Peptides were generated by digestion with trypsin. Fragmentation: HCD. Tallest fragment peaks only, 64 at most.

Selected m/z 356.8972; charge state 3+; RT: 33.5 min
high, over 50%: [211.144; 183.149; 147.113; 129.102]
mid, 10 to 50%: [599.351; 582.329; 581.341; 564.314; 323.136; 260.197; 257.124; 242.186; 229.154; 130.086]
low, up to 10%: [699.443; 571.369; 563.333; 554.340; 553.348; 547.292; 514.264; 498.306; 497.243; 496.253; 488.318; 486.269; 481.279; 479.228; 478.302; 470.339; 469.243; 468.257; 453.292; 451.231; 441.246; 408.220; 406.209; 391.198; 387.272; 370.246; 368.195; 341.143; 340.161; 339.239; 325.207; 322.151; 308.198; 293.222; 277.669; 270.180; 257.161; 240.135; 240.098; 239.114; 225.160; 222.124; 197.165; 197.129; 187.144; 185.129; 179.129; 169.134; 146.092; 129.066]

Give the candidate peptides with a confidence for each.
{"LKQQTIPLK": "almost certain, 99%"}

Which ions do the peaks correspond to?
y_1 at 147.113, y_2 at 260.197, y_3(2+) at 179.129, y_4 at 470.339, y_6 at 699.443, y_8(2+) at 478.302, b_2 at 242.186, b_3 at 370.246, b_4 at 498.306, b_5 at 599.351, y_1-H2O at 129.102, y_1-NH3 at 130.086, y_3-H2O at 339.239, b_2-NH3 at 225.160, b_4-NH3 at 481.279, b_5-H2O at 581.341, b_5-NH3 at 582.329, internal-KQQT at 486.269

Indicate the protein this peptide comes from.
HAUS augmin-like complex subunit 1 (HAUS1, Q96CS2), residues 227 to 235.

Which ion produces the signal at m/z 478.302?
At m/z 478.302: y_8(2+), corresponding to the last 8 residues (KQQTIPLK), charge 2+.

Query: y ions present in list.
y1, y2, y3, y4, y6 and y8.